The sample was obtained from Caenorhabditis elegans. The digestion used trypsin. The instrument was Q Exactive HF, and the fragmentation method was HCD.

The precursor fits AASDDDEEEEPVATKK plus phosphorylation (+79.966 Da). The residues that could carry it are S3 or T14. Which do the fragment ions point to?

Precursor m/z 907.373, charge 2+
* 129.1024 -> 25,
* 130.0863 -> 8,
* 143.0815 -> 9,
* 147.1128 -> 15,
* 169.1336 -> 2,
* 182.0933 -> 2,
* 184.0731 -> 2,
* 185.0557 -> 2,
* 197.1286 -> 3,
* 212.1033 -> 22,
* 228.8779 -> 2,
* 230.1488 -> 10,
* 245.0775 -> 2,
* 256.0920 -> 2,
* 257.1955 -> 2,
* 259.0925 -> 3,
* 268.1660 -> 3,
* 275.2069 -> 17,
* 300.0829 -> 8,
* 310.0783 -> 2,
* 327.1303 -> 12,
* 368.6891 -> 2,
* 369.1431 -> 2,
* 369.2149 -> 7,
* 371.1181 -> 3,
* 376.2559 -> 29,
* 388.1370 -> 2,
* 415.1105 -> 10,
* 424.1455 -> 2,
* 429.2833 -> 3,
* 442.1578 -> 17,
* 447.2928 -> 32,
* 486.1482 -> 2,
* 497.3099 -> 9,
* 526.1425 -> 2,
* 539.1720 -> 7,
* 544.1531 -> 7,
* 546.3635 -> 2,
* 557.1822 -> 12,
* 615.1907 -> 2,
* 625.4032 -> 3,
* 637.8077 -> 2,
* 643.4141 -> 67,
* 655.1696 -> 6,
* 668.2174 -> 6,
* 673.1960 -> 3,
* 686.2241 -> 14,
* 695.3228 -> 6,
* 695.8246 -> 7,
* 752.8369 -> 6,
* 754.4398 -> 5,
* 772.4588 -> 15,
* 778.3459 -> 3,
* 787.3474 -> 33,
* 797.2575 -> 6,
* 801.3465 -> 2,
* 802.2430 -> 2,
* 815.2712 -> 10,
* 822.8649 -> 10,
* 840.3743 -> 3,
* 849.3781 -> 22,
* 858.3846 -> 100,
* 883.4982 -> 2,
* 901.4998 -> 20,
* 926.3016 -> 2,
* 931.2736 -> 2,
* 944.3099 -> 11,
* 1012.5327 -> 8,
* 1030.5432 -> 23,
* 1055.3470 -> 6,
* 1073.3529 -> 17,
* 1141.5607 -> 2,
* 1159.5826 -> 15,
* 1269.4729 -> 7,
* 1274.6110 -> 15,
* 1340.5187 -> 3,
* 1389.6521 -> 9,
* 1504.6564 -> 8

Ion evidence (y3 at 376.2559, y4 at 447.2928 and y6 at 643.4141) fits S3, not T14. The site is S3, and the peptide is written AAS(ph)DDDEEEEPVATKK.

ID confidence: 99%
Identified fragments:
858.3846  precursor-H3PO4(2+)
643.4141  y6
787.3474  y14-H3PO4(2+)
447.2928  y4
376.2559  y3
129.1024  y1-H2O
1030.5432  y9
212.1033  b3-H3PO4
901.4998  y8
442.1578  b5-H3PO4
275.2069  y2
1073.3529  b10-H3PO4
147.1128  y1
772.4588  y7
1159.5826  y10
1274.6110  y11
686.2241  b7-H3PO4
557.1822  b6-H3PO4
327.1303  b4-H3PO4
944.3099  b9-H3PO4
822.8649  y15-H3PO4(2+)
230.1488  internal TK
815.2712  b8-H3PO4
143.0815  b2
497.3099  internal PVATK
130.0863  y1-NH3
1504.6564  y13
1012.5327  y9-H2O
695.8246  y12(2+)+i
1269.4729  b12-H3PO4
369.2149  internal PVAT
695.3228  y12(2+)
752.8369  y13(2+)
754.4398  y7-H2O
625.4032  y6-H2O
259.0925  internal EE
268.1660  internal PVA
1340.5187  b13-H3PO4
197.1286  internal PV
429.2833  y4-H2O
546.3635  y5
637.8077  y11(2+)
388.1370  internal EEE
257.1955  y2-H2O
245.0775  internal DE
310.0783  b3
169.1336  internal PV-CO